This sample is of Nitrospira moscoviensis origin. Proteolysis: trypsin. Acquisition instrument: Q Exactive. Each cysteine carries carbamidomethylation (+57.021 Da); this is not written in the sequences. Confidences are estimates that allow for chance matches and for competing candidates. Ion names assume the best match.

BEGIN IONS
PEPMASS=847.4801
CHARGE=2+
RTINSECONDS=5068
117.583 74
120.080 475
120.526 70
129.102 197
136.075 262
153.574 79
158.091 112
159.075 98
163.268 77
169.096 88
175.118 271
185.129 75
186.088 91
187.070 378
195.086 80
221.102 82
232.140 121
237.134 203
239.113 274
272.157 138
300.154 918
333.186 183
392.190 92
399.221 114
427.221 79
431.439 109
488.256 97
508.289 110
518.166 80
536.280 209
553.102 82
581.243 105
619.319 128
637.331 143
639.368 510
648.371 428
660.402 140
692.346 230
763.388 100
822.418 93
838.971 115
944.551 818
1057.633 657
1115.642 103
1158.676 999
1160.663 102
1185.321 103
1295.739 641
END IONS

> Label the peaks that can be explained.
1158.676 is y11; 300.154 is b3; 944.551 is y9; 1057.633 is y10; 1295.739 is y12; 639.368 is y12-H2O++; 648.371 is y12++; 187.070 is b2; 239.113 is internal-HT; 175.118 is y1; 536.280 is b5; 237.134 is internal-VH; 333.186 is y3; 637.331 is b6; 660.402 is y6; 272.157 is a3; 619.319 is b6-H2O; 232.140 is y2; 838.971 is precursor-NH3++; 399.221 is b4; 158.091 is y1-NH3; 508.289 is a5; 159.075 is a2; 221.102 is internal-HT-H2O; 185.129 is internal-AL

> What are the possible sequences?
DALVHTLGNLTLLTGR
Confidence in the match: firm, 99%

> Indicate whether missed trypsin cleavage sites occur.
It has none.

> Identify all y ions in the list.
y1, y2, y3, y6, y9, y10, y11 and y12.

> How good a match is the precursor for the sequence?
The mass error is -3.9 ppm, as the calculated m/z is 847.4834.

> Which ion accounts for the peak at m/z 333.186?
m/z 333.186 is identified as y3, representing the last 3 residues (TGR), charge 1+.